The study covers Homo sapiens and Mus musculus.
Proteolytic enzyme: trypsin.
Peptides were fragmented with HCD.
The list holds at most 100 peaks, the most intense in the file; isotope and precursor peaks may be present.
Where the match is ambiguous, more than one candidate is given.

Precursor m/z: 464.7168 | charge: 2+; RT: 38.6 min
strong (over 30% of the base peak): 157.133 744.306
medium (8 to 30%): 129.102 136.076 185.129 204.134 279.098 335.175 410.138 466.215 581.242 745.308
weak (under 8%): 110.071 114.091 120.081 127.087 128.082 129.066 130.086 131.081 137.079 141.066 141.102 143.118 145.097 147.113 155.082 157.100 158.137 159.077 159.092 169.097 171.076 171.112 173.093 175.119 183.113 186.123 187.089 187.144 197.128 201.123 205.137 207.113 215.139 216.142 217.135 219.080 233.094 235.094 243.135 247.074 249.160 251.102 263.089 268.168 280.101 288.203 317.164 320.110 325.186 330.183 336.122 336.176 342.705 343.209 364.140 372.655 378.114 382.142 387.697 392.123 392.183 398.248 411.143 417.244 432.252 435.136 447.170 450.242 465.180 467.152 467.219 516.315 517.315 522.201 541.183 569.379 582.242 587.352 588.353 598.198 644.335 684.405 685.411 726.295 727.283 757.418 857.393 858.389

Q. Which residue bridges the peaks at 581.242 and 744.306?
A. Observed difference: 163.064. Matching residue: tyrosine (Y). Residue mass: 163.063.

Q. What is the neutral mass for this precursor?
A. 927.419 Da [(m/z − 1.00728) × 2].

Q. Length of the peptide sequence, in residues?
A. It contains 8 residues.

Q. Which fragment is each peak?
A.
m/z 157.133: a2
m/z 744.306: y6
m/z 136.076: Imm-Y
m/z 204.134: y2
m/z 335.175: y3
m/z 581.242: y5
m/z 410.138: internal YDM
m/z 185.129: b2
m/z 745.308: y6 13C
m/z 279.098: internal YD
m/z 129.102: y1-H2O
m/z 147.113: y1
m/z 158.137: a2 13C
m/z 186.123: y2-H2O
m/z 130.086: y1-NH3
m/z 251.102: internal YD-CO
m/z 582.242: y5 13C
m/z 857.393: y7
m/z 726.295: y6-H2O
m/z 247.074: internal DM
m/z 411.143: internal YDM 13C
m/z 235.094: internal MM-CO
m/z 336.176: y3 13C
m/z 378.114: internal DMM
m/z 263.089: internal MM
m/z 435.136: internal DMMG
m/z 219.080: internal DM-CO
m/z 205.137: y2 13C
m/z 137.079: Imm-Y 13C
m/z 372.655: y6++
m/z 330.183: b3-H2O
m/z 541.183: internal YDMM
m/z 364.140: y6-NH3++
m/z 392.183: internal IYD
m/z 280.101: internal YD 13C
m/z 320.110: internal MMG
m/z 858.389: y7 13C
m/z 727.283: y6-NH3
m/z 317.164: y3-H2O

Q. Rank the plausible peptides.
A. AIYDMMGK (prob. 99%)

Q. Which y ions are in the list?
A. y1, y2, y3, y5, y6 and y7.